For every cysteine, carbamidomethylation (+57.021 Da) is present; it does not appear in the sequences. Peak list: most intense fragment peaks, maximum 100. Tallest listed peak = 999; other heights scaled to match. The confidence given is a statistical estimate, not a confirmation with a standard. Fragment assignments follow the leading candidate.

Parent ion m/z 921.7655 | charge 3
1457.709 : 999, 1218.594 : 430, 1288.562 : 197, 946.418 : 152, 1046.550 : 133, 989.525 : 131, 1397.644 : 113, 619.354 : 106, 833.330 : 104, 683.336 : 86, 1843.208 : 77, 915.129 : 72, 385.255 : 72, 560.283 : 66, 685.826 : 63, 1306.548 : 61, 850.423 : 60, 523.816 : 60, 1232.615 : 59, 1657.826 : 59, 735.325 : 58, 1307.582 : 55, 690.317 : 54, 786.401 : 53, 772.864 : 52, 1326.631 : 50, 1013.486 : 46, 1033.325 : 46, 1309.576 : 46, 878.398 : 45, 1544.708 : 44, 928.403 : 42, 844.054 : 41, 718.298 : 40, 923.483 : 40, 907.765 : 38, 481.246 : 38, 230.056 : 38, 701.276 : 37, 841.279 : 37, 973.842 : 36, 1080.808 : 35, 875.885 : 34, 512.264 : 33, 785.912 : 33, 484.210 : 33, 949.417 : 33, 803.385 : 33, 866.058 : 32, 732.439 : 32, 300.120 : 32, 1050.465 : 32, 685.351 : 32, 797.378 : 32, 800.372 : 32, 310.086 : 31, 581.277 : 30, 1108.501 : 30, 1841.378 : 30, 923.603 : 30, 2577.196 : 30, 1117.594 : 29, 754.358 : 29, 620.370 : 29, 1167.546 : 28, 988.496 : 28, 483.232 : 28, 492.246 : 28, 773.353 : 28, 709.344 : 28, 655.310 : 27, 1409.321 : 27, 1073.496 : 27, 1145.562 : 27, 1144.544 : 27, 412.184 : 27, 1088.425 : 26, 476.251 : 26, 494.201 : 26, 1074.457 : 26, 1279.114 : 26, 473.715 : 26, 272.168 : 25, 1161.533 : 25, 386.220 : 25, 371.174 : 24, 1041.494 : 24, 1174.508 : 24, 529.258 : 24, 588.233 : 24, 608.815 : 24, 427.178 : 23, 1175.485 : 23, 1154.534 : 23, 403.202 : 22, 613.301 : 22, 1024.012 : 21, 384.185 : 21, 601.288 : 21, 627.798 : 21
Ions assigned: 272.168 [y2] | 371.174 [internal PCL] | 385.255 [y3] | 412.184 [internal PQDA] | 619.354 [y5] | 718.298 [b6] | 732.439 [y6] | 785.912 [y14++] | 833.330 [b7] | 928.403 [b8-H2O] | 946.418 [b8] | 989.525 [y8] | 1046.550 [y9] | 1088.425 [b9-H2O] | 1117.594 [y10] | 1175.485 [b10-H2O] | 1232.615 [y11] | 1288.562 [b11-H2O] | 1306.548 [b11] | 1457.709 [y13] | 1657.826 [y15]
Putative IDs: {"CLDLSEDICSLPQDAGPCLAYLPR": "99%"}
PTMs: only the fixed ones; Elemental formula: C117H187N31O40S3; Calculated monoisotopic mass: 2762.2714 Da; Precursor error: +1.2 ppm; Share of listed intensity explained: 42%; Protein match: WAP four-disulfide core domain protein 6B (Wfdc6b, F6ULY1); Protein positions: 80-103; Organism: Mus musculus; Neutral mass: 2762.275 Da; Order not shown by the fragments: C1-E6, P12-Q13, P17-C18, A20-Y21, P23-R24

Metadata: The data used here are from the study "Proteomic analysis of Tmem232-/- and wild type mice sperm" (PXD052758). Taxon: Mus musculus. The study asks how loss of the transmembrane protein TMEM232 causes immotile, malformed sperm and male infertility in mice. Sperm from caudal epididymides of three Tmem232 knockout and three wild-type adult mice were compared by TMT-labelled quantitative proteomics. The sample: material: sperm from caudal epididymis; time: 8 weeks old; multiplexed genotypes: Tmem232 knockout and wild type. The peptides come from proteins digested with trypsin. Recorded on timsTOF Pro. The peak lists were processed by MaxQuant, which moves fragments of known charge to their 1+ m/z.